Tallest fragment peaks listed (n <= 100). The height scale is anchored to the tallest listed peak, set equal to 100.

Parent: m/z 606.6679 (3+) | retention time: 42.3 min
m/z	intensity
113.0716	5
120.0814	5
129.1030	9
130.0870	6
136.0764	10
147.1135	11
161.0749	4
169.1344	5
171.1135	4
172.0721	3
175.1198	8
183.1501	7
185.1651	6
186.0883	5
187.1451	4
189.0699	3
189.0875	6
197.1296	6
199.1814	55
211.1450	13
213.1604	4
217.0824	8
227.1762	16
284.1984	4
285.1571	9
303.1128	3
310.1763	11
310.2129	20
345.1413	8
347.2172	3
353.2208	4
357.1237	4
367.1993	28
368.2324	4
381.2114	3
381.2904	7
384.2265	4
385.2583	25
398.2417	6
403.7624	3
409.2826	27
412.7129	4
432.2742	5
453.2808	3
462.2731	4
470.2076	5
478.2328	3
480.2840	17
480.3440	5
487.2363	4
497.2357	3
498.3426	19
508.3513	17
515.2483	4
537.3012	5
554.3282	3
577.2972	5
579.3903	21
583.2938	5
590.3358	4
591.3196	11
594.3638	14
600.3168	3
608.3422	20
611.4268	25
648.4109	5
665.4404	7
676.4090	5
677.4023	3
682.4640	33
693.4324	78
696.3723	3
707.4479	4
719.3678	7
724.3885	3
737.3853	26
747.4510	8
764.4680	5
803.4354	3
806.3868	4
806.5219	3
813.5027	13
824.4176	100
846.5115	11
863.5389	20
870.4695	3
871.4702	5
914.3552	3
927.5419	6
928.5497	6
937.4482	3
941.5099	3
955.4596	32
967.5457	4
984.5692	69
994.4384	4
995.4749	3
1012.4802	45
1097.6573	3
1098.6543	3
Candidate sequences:
#1 VPLVVANLGMSEQLGYK, probability 0.99
Modifications: none
Formula: C82H136N20O24S
Calculated mass: 1816.9757 Da
Precursor mass error: +3.4 ppm
Intensity explained: 60%
Source protein: BRCA1-A complex subunit Abraxas 1 (ABRAXAS1, Q6UWZ7)
Protein positions: 164-180
Species: Homo sapiens
Observed mass: 1816.982 Da
Fragment annotation:
| m/z | ion |
|---|---|
| 824.4176 | y7 |
| 693.4324 | b7 |
| 1012.4802 | y9 |
| 955.4596 | y8 |
| 367.1993 | y3 |
| 409.2826 | b4 |
| 737.3853 | y6 |
| 579.3903 | b6 |
| 310.2129 | b3 |
| 608.3422 | y5 |
| 863.5389 | b9 |
| 508.3513 | b5 |
| 480.2840 | y4 |
| 594.3638 | int PLVVAN |
| 211.1450 | int PL |
| 147.1135 | y1 |
| 591.3196 | y5-NH3 |
| 310.1763 | y2 |
| 846.5115 | b9-NH3 |
| 136.0764 | Imm-Y |
| 129.1030 | y1-H2O |
| 285.1571 | int VAN |
| 345.1413 | int SEQ |
| 217.0824 | int SE |
| 381.2904 | a4 |
| 183.1501 | int PL-CO |
| 665.4404 | a7 |
| 197.1296 | b2 |
| 398.2417 | int VANL |
| 130.0870 | y1-NH3 |
| 185.1651 | int LV-CO |
| 189.0875 | int SE-CO |
| 169.1344 | a2 |
| 676.4090 | b7-NH3 |
| 186.0883 | int AN |
| 213.1604 | int LV |
| 384.2265 | int VVAN |
| 171.1135 | int VA |
| 161.0749 | int GM-CO |
| 412.7129 | y7^2 |
| 462.2731 | y4-H2O |
| 937.4482 | y8-H2O |
| 806.5219 | b8 |
| 478.2328 | y8^2 |
| 189.0699 | int GM |

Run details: The sample comes from Homo sapiens. Digestion was done with trypsin. Which fragmentation method? HCD.